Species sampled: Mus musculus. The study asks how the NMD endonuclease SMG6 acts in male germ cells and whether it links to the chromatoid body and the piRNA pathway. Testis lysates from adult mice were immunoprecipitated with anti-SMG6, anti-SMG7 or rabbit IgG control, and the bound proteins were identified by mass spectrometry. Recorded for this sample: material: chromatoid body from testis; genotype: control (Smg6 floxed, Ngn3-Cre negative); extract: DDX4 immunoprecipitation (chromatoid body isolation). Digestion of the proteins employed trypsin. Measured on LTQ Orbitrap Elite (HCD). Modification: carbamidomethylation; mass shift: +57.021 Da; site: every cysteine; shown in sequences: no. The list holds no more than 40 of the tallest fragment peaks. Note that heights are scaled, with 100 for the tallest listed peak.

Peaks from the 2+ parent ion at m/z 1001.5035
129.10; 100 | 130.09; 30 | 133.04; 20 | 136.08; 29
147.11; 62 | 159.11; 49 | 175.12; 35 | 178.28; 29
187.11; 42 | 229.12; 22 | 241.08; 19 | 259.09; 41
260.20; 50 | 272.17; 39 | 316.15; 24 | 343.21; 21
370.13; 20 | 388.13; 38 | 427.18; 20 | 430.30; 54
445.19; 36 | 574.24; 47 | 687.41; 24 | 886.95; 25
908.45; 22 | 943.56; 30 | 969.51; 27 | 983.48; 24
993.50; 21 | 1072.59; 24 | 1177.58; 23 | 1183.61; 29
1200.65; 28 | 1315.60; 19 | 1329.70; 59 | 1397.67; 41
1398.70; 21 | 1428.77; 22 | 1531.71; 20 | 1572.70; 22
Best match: SVEEEVEQEKQAADGIIK (high, 99%)
Modifications: none | Bonds covered: 11 of 17 | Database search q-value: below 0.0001 | From protein: Intraflagellar transport protein 74 homolog (Ift74, Q8BKE9) | Location: 203-220 | Organism: Mus musculus | Neutral mass: 2000.992 Da | Residues whose order the peaks leave open: S1-V2, Q8-E9, K10-Q11, A12-D14, G15-I16
Explained peaks:
129.10; 100 "y1-H2O+" | 130.09; 30 "y1-NH3+" | 133.04; 20 "?" | 136.08; 29 "?"
147.11; 62 "y1+" | 159.11; 49 "a2+" | 175.12; 35 "?" | 178.28; 29 "?"
187.11; 42 "b2+" | 229.12; 22 "internal-VE" | 241.08; 19 "internal-EE-H2O" | 259.09; 41 "internal-EE"
260.20; 50 "y2+" | 272.17; 39 "?" | 316.15; 24 "b3+" | 343.21; 21 "?"
370.13; 20 "internal-EEE-H2O" | 388.13; 38 "internal-EEE" | 427.18; 20 "b4-H2O+" | 430.30; 54 "y4+"
445.19; 36 "b4+" | 574.24; 47 "b5+" | 687.41; 24 "y7+" | 886.95; 25 "?"
908.45; 22 "y16++" | 943.56; 30 "y9+" | 969.51; 27 "?" | 983.48; 24 "?"
993.50; 21 "?" | 1072.59; 24 "?" | 1177.58; 23 "?" | 1183.61; 29 "?"
1200.65; 28 "y11+" | 1315.60; 19 "b11+" | 1329.70; 59 "y12+" | 1397.67; 41 "?"
1398.70; 21 "?" | 1428.77; 22 "y13+" | 1531.71; 20 "?" | 1572.70; 22 "b14+"